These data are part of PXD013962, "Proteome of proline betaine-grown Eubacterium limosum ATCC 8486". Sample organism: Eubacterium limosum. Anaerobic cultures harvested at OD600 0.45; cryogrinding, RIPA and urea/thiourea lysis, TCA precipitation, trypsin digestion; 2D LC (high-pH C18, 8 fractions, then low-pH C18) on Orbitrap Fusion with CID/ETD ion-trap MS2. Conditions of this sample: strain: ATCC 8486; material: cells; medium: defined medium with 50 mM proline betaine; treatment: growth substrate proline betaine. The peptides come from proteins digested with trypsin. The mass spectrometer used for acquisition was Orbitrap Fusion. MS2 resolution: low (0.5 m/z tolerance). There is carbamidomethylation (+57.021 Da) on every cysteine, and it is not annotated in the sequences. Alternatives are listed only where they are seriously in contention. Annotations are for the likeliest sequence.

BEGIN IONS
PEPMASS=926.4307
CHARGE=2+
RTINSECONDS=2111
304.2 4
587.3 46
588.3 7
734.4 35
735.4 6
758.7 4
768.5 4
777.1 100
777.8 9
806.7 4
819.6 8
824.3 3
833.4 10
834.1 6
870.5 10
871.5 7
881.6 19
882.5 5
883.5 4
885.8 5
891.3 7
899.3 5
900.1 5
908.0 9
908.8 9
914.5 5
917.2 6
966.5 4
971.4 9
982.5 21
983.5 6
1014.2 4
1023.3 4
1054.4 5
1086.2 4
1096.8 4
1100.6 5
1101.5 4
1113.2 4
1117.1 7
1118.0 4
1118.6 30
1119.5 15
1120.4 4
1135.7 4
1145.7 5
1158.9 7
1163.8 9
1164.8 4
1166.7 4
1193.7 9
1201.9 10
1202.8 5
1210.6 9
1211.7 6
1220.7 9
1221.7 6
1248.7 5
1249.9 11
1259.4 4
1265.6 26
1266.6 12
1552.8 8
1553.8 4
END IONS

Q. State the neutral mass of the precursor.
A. 1850.847 Da = 2 × (m/z − 1.00728).

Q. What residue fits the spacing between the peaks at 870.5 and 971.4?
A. Difference 100.9, in line with threonine (T) (residue mass 101.0).

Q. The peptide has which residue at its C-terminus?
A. R, that is, arginine.

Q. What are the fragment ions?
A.
* 304.2 = y2
* 587.3 = y5
* 588.3 = y5 iso1
* 734.4 = y6
* 735.4 = y6 iso1
* 777.1 = y13++
* 833.4 = y14++
* 870.5 = b8
* 881.6 = y7
* 882.5 = y7 iso1
* 971.4 = b9
* 982.5 = y8
* 983.5 = y8 iso1
* 1100.6 = b10-H2O
* 1118.6 = b10
* 1119.5 = b10 iso1
* 1210.6 = y10
* 1211.7 = y10 iso1
* 1248.7 = b11-NH3
* 1265.6 = b11
* 1266.6 = b11 iso1
* 1552.8 = y13
* 1553.8 = y13 iso1

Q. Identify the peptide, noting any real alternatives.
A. GEIPNMDITFFPADER (0.99)